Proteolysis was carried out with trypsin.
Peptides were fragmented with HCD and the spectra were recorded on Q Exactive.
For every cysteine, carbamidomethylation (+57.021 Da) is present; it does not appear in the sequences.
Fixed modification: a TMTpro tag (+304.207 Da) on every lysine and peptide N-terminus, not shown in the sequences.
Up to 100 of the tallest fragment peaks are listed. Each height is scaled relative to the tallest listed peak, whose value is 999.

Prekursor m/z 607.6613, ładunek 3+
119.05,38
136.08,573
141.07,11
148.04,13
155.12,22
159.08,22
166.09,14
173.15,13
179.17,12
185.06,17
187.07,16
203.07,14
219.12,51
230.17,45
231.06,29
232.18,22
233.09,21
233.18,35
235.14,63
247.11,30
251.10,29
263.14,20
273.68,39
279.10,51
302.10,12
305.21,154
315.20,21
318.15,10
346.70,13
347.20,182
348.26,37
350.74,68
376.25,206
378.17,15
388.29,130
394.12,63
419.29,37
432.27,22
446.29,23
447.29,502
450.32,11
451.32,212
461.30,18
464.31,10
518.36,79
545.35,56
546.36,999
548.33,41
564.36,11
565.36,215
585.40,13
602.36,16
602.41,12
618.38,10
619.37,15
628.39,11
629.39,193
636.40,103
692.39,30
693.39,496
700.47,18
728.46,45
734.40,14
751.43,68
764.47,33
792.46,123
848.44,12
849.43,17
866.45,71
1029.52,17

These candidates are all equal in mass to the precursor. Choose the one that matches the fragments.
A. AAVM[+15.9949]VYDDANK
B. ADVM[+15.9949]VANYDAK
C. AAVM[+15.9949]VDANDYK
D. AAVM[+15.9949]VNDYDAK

Candidate A: AAVM[+15.9949]VYDDANK.

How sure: 99%
Ions assigned: 451.32: y1 +K, 565.36: y2 +N, 636.40: y3 +A, 751.43: y4 +D, 866.45: y5 +D, 1029.52: y6 +Y, 376.25: b1 +A, 447.29: b2 +A, 546.36: b3 +V, 693.39: b4 +M[+15.9949], 792.46: b5 +V, 548.33: y2-NH3, 619.37: y3-NH3, 734.40: y4-NH3, 848.44: y5-H2O, 849.43: y5-NH3, 629.39: b4-CH4SO, 728.46: b5-CH4SO, 348.26: a1, 419.29: a2, 518.36: a3, 764.47: a5, 159.08: DA-CO internal, 187.07: DA internal, 203.07: DD-CO internal, 219.12: VM[+15.9949]-CO internal, 231.06: DD internal, 235.14: VY-CO internal, 247.11: VM[+15.9949] internal, 251.10: YD-CO internal, 263.14: VY internal, 279.10: YD internal, 302.10: DDA internal, 318.15: AVM[+15.9949] internal, 378.17: VYD internal, 394.12: YDD internal, 136.08: immonium Y, 305.21: tag ion